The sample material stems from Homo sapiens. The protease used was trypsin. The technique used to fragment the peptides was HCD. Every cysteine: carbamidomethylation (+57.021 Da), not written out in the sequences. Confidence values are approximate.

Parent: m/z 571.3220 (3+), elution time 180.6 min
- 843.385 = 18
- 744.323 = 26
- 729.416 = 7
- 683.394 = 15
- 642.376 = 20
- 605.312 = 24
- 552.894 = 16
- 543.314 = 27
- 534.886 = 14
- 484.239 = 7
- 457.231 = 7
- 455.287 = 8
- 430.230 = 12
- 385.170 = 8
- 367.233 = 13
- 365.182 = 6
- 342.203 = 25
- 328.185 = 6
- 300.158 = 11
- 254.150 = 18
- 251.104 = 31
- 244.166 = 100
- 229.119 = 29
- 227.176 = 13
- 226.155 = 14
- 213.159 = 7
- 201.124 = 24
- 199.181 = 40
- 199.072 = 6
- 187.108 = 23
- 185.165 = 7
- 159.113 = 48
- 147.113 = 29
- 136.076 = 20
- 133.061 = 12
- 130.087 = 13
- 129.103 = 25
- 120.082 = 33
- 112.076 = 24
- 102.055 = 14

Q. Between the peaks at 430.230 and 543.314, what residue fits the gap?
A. Subtraction gives 113.084, which matches the residue mass of leucine or isoleucine (L/I) (113.084).

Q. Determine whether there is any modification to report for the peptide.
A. Modifications to report: none.

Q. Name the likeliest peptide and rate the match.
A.
1) LLDLVEVNSSVLADPK 99%

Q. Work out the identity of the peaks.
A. 102.055 -> imm E; 129.103 -> y1-H2O; 130.087 -> y1-NH3; 147.113 -> y1; 199.181 -> a2; 226.155 -> y2-H2O; 227.176 -> b2; 244.166 -> y2; 300.158 -> internal LAD; 328.185 -> internal DLV; 342.203 -> b3; 430.230 -> y4; 455.287 -> b4; 457.231 -> y9-NH3++; 543.314 -> y5; 642.376 -> y6; 683.394 -> b6; 729.416 -> y7

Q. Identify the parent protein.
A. Methionyl-tRNA formyltransferase, mitochondrial (MTFMT, Q96DP5), residues 285 to 300.

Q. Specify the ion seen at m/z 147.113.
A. The ion observed at m/z 147.113 is y1. It represents the last residue (K), charge 1+.

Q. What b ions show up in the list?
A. b2, b3, b4 and b6.

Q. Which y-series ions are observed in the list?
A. y1, y2, y4, y5, y6 and y7.